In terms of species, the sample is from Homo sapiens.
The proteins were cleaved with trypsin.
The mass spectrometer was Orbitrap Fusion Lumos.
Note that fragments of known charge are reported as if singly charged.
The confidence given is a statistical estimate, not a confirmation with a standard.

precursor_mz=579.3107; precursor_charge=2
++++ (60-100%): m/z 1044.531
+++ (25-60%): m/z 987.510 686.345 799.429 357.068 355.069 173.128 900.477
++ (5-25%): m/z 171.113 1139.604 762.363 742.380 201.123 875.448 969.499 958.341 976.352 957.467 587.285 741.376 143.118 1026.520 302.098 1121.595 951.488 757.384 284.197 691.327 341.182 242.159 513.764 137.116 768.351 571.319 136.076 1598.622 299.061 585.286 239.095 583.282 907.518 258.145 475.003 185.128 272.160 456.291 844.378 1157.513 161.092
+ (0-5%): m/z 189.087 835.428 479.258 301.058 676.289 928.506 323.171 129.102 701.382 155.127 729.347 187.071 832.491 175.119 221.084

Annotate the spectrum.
[(155.127, "y1"), (242.159, "y2"), (456.291, "y4"), (571.319, "y5"), (686.345, "y6"), (799.429, "y7"), (900.477, "y8"), (987.510, "y9"), (1044.531, "y10"), (171.113, "b2"), (258.145, "b3"), (137.116, "y1-H2O"), (969.499, "y9-H2O"), (1026.520, "y10-H2O"), (513.764, "y10-H2O^2+"), (341.182, "b4-H2O"), (143.118, "a2"), (161.092, "internal ST-CO"), (173.128, "internal IS-CO"), (189.087, "internal ST"), (201.123, "internal IS")]

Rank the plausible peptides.
IGSTIDDTISK[Label:13C(6)15N(2)]
Confidence in the match: high

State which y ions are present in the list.
y1, y2, y4, y5, y6, y7, y8, y9 and y10.

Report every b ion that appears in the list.
b2 and b3.

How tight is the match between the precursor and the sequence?
Theoretical m/z 579.3106; mass error +0.1 ppm.

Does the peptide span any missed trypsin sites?
No site was missed.